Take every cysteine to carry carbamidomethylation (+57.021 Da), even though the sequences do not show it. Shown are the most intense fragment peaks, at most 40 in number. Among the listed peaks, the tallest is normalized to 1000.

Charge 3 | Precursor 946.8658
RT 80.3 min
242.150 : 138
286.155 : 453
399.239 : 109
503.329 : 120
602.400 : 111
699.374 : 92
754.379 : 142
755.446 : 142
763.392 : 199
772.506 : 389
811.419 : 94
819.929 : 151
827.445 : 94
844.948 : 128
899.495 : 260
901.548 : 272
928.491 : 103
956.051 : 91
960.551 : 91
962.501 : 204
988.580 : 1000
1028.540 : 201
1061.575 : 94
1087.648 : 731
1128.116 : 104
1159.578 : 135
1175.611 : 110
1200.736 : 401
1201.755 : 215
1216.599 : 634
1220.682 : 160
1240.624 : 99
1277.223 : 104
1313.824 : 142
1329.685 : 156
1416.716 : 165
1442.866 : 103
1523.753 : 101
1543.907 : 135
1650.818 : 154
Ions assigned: 286.155: b2+ | 399.239: b3+ | 503.329: y4+ | 602.400: y5+ | 699.374: b6+ | 754.379: b14-H2O++ | 763.392: b14++ | 772.506: y7+ | 811.419: b15-NH3++ | 819.929: b15++ | 827.445: b7+ | 901.548: y8+ | 928.491: b8+ | 956.051: y18++ | 988.580: y9+ | 1087.648: y10+ | 1128.116: y21++ | 1200.736: y11+ | 1220.682: y23++ | 1277.223: y24++ | 1313.824: y12+ | 1442.866: y13+ | 1543.907: y14+
Putative peptide: VWLGKDQTGPNVTELLVSEGLVTVKR
Chance of being right: 0.99
Could also be: none close
PTMs: none
Molecular formula: C127H212N34O39
Calculated monoisotopic mass: 2837.5651 Da
Mass error: +3.7 ppm
Intensity explained: 64%
Bonds covered: 16 of 25
Observed mass: 2837.576 Da
Probable co-eluting peptide: SIGLSNFNVAQIENIM(ox)K (2+, m/z 947.49): 962.501: y8+ | 1061.575: y9+ | 1175.611: y10+ | 1523.753: y13+

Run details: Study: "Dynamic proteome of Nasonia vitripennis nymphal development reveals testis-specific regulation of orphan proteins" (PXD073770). Sample organism: Nasonia vitripennis. Protease for the digest: trypsin. Run on Q Exactive HF.